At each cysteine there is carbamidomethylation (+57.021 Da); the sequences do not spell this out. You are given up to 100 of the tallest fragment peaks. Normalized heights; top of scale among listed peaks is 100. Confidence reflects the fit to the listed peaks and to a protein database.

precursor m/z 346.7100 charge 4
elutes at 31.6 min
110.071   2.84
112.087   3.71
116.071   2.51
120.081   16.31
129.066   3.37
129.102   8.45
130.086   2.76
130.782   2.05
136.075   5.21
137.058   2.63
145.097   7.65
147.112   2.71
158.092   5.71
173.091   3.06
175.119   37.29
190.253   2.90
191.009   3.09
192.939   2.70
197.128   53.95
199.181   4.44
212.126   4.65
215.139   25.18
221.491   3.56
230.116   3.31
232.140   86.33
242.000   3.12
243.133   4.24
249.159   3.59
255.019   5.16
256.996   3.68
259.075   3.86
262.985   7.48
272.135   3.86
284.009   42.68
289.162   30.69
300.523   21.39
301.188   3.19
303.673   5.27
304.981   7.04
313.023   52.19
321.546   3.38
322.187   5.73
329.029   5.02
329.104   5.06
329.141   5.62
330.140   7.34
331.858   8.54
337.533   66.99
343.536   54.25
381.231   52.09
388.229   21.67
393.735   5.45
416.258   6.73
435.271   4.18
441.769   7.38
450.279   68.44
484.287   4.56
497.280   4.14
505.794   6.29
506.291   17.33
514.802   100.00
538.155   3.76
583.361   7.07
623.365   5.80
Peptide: ELIELRNKVNR, very likely, 90%
Calculated mass: 1382.7994 Da
Cleavages seen: 7 of 10
From protein: Protein TFG (TFG, Q92734)
Protein's organism: Homo sapiens
Observed mass: 1382.811 Da
Stretches of unproven order: E1-L2, R6-K8
Peak labels: imm R-17 (112.087); y1-17 (158.092); y1 (175.119); a2 (215.139); b2 (243.133); y2-17 (272.135); y2 (289.162); y7^3 (300.523); y8^3 (343.536); y9^3 (381.231); y3 (388.229); y6^2 (393.735); y7-17^2 (441.769); y7^2 (450.279); y8-18^2 (505.794); y8-17^2 (506.291); y8^2 (514.802)

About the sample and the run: organism=Homo sapiens. Enzyme used for proteolysis: trypsin. Fragmentation | HCD.